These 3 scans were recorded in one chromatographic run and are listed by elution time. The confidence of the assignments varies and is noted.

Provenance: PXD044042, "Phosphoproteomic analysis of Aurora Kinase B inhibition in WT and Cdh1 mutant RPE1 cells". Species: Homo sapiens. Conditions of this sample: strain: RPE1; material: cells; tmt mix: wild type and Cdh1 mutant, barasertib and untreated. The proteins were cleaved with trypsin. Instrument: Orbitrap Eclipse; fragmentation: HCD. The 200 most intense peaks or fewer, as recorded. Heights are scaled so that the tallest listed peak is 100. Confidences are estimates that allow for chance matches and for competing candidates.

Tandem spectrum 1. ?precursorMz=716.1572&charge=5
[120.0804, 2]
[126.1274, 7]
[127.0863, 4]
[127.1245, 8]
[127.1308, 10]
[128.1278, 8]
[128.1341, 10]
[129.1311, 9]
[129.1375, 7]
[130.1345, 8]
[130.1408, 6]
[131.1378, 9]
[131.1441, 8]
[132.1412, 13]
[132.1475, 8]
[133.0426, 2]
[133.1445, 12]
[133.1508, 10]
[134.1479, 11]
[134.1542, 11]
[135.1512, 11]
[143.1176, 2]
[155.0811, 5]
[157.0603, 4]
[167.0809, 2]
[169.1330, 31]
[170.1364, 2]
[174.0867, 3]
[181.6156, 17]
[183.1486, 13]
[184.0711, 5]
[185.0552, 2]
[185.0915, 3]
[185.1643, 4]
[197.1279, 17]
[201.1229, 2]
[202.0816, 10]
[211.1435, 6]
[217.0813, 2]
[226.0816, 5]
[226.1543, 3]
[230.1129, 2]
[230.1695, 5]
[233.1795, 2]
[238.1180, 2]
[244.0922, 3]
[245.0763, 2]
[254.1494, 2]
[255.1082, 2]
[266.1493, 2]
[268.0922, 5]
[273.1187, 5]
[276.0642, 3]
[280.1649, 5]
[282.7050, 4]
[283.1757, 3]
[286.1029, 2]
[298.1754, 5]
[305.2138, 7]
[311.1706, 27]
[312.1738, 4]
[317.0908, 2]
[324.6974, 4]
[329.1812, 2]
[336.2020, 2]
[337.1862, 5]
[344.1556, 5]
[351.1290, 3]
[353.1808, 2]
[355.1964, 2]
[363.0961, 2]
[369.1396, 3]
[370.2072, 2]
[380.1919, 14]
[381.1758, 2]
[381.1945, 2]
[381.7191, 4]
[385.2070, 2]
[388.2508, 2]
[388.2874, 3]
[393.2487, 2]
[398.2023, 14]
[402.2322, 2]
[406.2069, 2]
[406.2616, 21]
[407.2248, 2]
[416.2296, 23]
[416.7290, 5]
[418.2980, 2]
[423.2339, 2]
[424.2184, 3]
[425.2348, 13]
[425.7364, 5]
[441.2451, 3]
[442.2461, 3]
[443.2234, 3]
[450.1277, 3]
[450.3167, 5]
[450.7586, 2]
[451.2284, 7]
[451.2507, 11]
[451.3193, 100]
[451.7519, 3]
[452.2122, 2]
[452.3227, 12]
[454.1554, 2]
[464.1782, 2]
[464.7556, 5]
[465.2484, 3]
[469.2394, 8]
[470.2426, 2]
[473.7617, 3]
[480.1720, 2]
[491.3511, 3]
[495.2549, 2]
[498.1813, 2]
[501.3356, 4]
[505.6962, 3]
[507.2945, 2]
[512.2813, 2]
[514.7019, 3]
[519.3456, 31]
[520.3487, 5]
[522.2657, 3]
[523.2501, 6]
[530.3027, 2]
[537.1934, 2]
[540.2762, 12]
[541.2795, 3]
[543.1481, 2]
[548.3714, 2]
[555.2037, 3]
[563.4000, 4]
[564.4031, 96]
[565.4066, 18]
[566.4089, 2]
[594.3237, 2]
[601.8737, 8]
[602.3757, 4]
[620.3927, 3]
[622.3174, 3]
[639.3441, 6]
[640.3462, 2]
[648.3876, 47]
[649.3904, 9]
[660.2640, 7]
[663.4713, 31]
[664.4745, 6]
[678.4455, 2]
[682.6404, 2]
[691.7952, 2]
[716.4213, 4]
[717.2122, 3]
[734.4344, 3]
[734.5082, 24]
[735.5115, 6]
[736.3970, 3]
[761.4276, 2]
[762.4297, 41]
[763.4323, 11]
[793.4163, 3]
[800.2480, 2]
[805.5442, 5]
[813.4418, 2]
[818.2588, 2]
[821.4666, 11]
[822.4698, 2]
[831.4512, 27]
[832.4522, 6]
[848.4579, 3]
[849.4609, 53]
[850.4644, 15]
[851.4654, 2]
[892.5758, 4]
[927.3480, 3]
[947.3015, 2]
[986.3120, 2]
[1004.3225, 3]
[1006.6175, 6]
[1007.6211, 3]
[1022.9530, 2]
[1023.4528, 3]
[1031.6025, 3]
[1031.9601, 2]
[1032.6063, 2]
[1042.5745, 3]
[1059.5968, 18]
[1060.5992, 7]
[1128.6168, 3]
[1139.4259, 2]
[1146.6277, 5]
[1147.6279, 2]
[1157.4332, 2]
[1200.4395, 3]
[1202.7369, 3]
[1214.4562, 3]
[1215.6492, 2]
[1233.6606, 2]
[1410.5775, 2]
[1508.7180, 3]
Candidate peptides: {"[+304.2071]-TLENSPISSC[+57.0215]DTS[+79.9663]DTEGPVPVNSAAVLK[+304.2071]": "45%", "[+304.2071]-TLENSPISSC[+57.0215]DT[+79.9663]SDTEGPVPVNSAAVLK[+304.2071]": "25%", "[+304.2071]-TLENSPISSC[+57.0215]DTSDT[+79.9663]EGPVPVNSAAVLK[+304.2071]": "25%", "[+304.2071]-TLENSPISS[+79.9663]C[+57.0215]DTSDTEGPVPVNSAAVLK[+304.2071]": "5%"}
Same sequence; the site is what is uncertain.
Peak labels, assuming the first: tag reporter = 126.13 | int(GP-CO) = 127.09 | tag reporter = 127.12 | tag reporter = 127.13 | tag reporter = 128.13 | tag reporter = 128.13 | tag reporter = 129.13 | tag reporter = 129.14 | tag reporter = 130.13 | tag reporter = 130.14 | tag reporter = 131.14 | tag reporter = 131.14 | tag reporter = 132.14 | tag reporter = 132.15 | immonium C(cam) = 133.04 | tag reporter = 133.14 | tag reporter = 133.15 | tag reporter = 134.15 | tag reporter = 134.15 | tag reporter = 135.15 | int(GP) = 155.08 | int(SP-H2O) = 167.08 | int(PV-CO) = 169.13 | int(PV-CO) 13C = 170.14 | int(NS-CO) = 174.09 | int(PI-CO) = 183.15 | int(NS-H2O) = 184.07 | int(SP) = 185.09 | int(PV) = 197.13 | int(IS) = 201.12 | int(NS) = 202.08 | int(PI) = 211.14 | int(DT) = 217.08 | int(EN-H2O) = 226.08 | int(SAA) = 230.11 | int(EN) = 244.09 | int(GPV) = 254.15 | int(NSA-H2O) = 255.11 | int(NSA) = 273.12 | int(C[+57.0215]D) = 276.06 | int(SPI-H2O) = 280.16 | y2(2+) = 282.71 | int(SPI) = 298.18 | whole tag = 305.21 | int(PVN) = 311.17 | int(PVN) 13C = 312.17 | int(SAAV) = 329.18 | int(NSAA) = 344.16 | int(SC[+57.0215]D) = 363.10 | int(SPIS) = 385.21 | int(PVPV) = 393.25 | int(PVNS) = 398.20 | b1 = 406.26 | int(SSC[+57.0215]D) = 450.13 | y1 = 451.32 | y1 13C = 452.32 | int(PVNSA) = 469.24 | int(PVNSA) 13C = 470.24 | a2 = 491.35 | b2-H2O = 501.34 | int(PVPVN) = 507.29 | b2 = 519.35 | b2 13C = 520.35 | int(PVNSAA) = 540.28 | int(PVNSAA) 13C = 541.28 | y2 = 564.40 | y2 13C = 565.41 | y2 13C2 = 566.41 | int(PVPVNS) = 594.32 | y9(2+) = 601.87 | y9(2+) 13C = 602.38 | a3 = 620.39 | b3 = 648.39 | b3 13C = 649.39 | int(PISSC[+57.0215]D) = 660.26 | y3 = 663.47 | y3 13C = 664.47 | a4 = 734.43 | y4 = 734.51 | y4 13C = 735.51 | b4 = 762.43 | b4 13C = 763.43 | y5 = 805.54 | a5 = 821.47 | a5 13C = 822.47 | b5-H2O = 831.45 | b5-H2O 13C = 832.45 | b5 = 849.46 | b5 13C = 850.46 | b5 13C2 = 851.47 | y6 = 892.58 | y7 = 1006.62 | y7 13C = 1007.62 | a7 = 1031.60 | a7 13C = 1032.61 | b7-NH3 = 1042.57 | b7 = 1059.60 | b7 13C = 1060.60 | b8-H2O = 1128.62 | b8 = 1146.63 | b8 13C = 1147.63 | y9 = 1202.74 | b9-H2O = 1215.65 | b9 = 1233.66 | b11 = 1508.72

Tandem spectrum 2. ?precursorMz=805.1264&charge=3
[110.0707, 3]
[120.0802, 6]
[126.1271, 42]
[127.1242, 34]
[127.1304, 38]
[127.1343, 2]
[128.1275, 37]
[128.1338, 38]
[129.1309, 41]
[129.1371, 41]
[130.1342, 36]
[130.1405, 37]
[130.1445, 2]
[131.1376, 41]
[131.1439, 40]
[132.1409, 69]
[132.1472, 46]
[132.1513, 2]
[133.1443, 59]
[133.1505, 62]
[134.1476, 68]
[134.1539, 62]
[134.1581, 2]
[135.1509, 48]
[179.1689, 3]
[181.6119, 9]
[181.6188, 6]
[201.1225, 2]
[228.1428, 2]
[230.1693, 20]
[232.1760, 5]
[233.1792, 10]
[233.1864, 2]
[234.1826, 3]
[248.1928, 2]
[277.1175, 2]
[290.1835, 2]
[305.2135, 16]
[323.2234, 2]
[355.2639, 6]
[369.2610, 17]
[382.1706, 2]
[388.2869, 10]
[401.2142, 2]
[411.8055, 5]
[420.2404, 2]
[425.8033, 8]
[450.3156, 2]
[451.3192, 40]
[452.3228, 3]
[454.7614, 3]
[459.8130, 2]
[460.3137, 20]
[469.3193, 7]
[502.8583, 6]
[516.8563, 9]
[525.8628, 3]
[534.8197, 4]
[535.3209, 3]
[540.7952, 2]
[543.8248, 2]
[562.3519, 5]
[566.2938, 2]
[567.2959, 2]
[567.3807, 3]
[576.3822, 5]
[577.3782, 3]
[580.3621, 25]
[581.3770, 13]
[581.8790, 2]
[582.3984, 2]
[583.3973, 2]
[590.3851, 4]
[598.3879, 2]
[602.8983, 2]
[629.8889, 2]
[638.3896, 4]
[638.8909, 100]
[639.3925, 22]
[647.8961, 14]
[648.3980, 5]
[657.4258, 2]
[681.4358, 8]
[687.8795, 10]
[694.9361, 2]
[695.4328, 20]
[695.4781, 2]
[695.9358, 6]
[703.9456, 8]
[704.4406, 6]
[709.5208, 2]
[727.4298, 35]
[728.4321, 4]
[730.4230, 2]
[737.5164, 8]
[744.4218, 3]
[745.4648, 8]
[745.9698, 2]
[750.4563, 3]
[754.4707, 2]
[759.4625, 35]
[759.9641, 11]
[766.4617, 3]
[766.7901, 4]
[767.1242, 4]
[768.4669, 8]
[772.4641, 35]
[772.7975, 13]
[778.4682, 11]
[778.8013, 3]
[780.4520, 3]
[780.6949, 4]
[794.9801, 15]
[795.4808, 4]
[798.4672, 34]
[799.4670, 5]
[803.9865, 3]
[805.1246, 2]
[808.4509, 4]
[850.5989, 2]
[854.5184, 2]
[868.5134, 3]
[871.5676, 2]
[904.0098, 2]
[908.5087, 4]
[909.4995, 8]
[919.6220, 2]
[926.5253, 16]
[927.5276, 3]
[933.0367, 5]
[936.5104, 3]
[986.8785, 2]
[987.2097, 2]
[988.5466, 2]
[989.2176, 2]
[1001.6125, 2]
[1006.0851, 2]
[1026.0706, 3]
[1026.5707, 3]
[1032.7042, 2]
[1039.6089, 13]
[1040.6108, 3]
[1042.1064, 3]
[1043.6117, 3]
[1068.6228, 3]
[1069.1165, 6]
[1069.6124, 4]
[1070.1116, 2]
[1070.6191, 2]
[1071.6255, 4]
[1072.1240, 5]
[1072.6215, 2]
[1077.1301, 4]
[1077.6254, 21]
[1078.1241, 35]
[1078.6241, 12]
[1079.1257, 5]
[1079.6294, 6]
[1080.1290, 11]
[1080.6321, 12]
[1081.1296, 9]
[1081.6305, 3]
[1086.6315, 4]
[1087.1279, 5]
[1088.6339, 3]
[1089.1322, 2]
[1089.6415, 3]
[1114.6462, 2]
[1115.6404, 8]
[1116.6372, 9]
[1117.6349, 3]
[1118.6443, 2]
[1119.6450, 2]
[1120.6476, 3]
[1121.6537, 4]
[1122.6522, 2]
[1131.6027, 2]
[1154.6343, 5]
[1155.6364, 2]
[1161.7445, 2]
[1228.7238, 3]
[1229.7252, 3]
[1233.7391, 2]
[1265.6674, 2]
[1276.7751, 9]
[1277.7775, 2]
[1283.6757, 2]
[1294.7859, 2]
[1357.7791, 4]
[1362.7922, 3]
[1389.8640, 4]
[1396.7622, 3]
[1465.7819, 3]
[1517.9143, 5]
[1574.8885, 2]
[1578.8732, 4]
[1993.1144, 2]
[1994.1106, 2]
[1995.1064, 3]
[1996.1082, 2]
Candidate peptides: {"[+304.2071]-K[+304.2071]IS[+79.9663]LEDIQAFEK[+304.2071]": "99%"}
Peak labels: immonium F = 120.08 | tag reporter = 126.13 | tag reporter = 127.12 | tag reporter = 127.13 | tag reporter = 127.13 | tag reporter = 128.13 | tag reporter = 128.13 | tag reporter = 129.13 | tag reporter = 129.14 | tag reporter = 130.13 | tag reporter = 130.14 | tag reporter = 130.14 | tag reporter = 131.14 | tag reporter = 131.14 | tag reporter = 132.14 | tag reporter = 132.15 | tag reporter = 132.15 | tag reporter = 133.14 | tag reporter = 133.15 | tag reporter = 134.15 | tag reporter = 134.15 | tag reporter = 134.16 | tag reporter = 135.15 | int(FE) = 277.12 | whole tag = 305.21 | b1(2+) = 369.26 | b2(2+) = 425.80 | y1 = 451.32 | y1 13C = 452.32 | y5-H2O(2+) = 454.76 | b3-H3PO4(2+) = 460.31 | b4-H3PO4(2+) = 516.86 | y2-H2O = 562.35 | y2 = 580.36 | b5-H3PO4(2+) = 581.38 | b5-H3PO4(2+) 13C = 581.88 | b6-H3PO4(2+) = 638.89 | b6-H3PO4(2+) 13C = 639.39 | b6(2+) = 687.88 | b7-H3PO4(2+) = 695.43 | b7-H3PO4(2+) 13C = 695.94 | a1 = 709.52 | y3 = 727.43 | y3 13C = 728.43 | b1 = 737.52 | b7(2+) = 744.42 | b8-H3PO4(2+) = 759.46 | b8-H3PO4(2+) 13C = 759.96 | p-H3PO4(3+) = 772.46 | p-H3PO4(3+) 13C = 772.80 | y4-H2O = 780.45 | b9-H3PO4(2+) = 794.98 | b9-H3PO4(2+) 13C = 795.48 | y4 = 798.47 | y4 13C = 799.47 | p(3+) = 805.12 | b8(2+) = 808.45 | b2 = 850.60 | b10-H3PO4(2+) = 868.51 | y5-H2O = 908.51 | y5-NH3 = 909.50 | b3-H3PO4 = 919.62 | y5 = 926.53 | y5 13C = 927.53 | b11-H3PO4(2+) = 933.04 | b4-H3PO4 = 1032.70 | y6 = 1039.61 | y6 13C = 1040.61 | y7 = 1154.63 | y7 13C = 1155.64 | b5-H3PO4 = 1161.74 | y8-H2O = 1265.67 | b6-H3PO4 = 1276.78 | b6-H3PO4 13C = 1277.78 | y8 = 1283.68 | b7-H3PO4 = 1389.86 | y9 = 1396.76 | y10-H3PO4 = 1465.78 | b8-H3PO4 = 1517.91 | y11-H3PO4 = 1578.87

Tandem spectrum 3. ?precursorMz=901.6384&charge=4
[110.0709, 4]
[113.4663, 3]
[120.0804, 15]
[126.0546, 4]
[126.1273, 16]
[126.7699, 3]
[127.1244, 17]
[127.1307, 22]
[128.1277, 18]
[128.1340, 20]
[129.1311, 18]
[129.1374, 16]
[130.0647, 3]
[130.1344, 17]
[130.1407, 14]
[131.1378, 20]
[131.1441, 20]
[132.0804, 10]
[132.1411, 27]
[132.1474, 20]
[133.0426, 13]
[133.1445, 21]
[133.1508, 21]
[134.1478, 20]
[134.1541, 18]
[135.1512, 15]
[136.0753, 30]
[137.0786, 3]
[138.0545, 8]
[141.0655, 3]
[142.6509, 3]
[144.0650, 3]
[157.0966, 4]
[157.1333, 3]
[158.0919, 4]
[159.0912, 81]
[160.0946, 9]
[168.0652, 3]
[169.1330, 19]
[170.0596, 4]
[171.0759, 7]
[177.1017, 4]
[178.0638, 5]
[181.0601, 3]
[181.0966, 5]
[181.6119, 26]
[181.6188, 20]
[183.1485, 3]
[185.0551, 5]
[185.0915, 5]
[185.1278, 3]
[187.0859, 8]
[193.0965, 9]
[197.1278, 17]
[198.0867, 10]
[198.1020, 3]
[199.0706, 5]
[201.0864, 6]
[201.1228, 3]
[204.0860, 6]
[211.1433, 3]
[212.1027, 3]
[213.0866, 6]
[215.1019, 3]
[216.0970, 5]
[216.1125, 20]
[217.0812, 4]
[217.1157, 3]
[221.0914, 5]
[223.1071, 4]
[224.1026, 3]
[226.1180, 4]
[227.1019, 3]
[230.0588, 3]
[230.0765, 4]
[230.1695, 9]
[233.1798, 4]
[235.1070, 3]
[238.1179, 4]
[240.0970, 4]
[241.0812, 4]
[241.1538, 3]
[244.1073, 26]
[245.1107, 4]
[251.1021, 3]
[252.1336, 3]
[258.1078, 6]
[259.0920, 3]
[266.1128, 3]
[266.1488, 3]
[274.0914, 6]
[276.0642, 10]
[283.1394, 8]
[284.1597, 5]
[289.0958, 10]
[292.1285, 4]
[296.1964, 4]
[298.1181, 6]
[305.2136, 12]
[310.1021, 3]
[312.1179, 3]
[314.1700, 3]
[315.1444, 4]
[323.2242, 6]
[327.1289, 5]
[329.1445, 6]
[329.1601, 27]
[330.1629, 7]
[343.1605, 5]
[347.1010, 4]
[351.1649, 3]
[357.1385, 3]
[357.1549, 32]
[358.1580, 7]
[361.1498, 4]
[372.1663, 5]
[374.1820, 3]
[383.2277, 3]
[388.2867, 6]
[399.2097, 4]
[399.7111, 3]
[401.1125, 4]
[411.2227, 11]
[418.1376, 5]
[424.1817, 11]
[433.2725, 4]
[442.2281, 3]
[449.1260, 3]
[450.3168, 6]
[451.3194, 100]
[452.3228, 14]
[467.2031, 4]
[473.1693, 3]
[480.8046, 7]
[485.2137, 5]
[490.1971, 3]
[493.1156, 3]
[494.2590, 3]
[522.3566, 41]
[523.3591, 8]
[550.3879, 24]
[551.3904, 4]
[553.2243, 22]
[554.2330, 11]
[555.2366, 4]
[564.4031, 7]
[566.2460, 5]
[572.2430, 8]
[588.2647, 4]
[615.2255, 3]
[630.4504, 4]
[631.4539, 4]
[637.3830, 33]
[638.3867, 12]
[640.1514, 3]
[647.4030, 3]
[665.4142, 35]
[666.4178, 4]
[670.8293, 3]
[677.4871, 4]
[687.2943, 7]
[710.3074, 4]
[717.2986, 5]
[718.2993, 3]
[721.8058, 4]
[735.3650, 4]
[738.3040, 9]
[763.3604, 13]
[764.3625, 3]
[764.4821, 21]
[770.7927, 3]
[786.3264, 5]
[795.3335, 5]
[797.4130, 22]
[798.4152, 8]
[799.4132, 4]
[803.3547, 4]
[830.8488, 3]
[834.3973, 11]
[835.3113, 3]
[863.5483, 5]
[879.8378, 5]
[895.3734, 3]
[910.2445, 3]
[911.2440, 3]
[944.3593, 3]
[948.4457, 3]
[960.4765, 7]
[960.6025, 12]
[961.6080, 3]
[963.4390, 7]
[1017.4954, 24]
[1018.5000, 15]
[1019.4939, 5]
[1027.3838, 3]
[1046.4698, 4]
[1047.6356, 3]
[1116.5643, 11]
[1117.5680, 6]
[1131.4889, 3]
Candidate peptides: {"[+42.0106]-AGWQSYVDNLM[+15.9949]C[+57.0215]DGC[+57.0215]C[+57.0215]QEAAIVGYC[+57.0215]DAK[+304.2071]": "90%"}
Peak labels: tag reporter = 126.13 | tag reporter = 127.12 | tag reporter = 127.13 | tag reporter = 128.13 | tag reporter = 128.13 | tag reporter = 129.13 | tag reporter = 129.14 | tag reporter = 130.13 | tag reporter = 130.14 | tag reporter = 131.14 | tag reporter = 131.14 | tag reporter = 132.14 | tag reporter = 132.15 | immonium C(cam) = 133.04 | tag reporter = 133.14 | tag reporter = 133.15 | tag reporter = 134.15 | tag reporter = 134.15 | tag reporter = 135.15 | immonium Y = 136.08 | immonium Y 13C = 137.08 | immonium W = 159.09 | immonium W 13C = 160.09 | b2 = 171.08 | whole tag = 305.21 | int(VDN) = 329.14 | a3 = 329.16 | a3 13C = 330.16 | int(DNL) = 343.16 | int(C[+57.0215]DA) = 347.10 | b3 = 357.15 | b3 13C = 358.16 | int(GWQ) = 372.17 | y4(2+) = 399.21 | y4(2+) 13C = 399.71 | int(C[+57.0215]QE) = 418.14 | int(VDNL) = 442.23 | int(C[+57.0215]C[+57.0215]Q) = 449.13 | y1 = 451.32 | y1 13C = 452.32 | b4-H2O = 467.20 | b4 = 485.21 | int(DNLM[+15.9949]) = 490.20 | int(C[+57.0215]DGC[+57.0215]) = 493.12 | y2 = 522.36 | y2 13C = 523.36 | b5 = 572.24 | y3 = 637.38 | y3 13C = 638.39 | b6-H2O = 717.30 | b6-H2O 13C = 718.30 | y4 = 797.41 | y4 13C = 798.42 | y4 13C2 = 799.41 | y5 = 960.48 | y6 = 1017.50 | y6 13C = 1018.50 | y7 = 1116.56 | y7 13C = 1117.57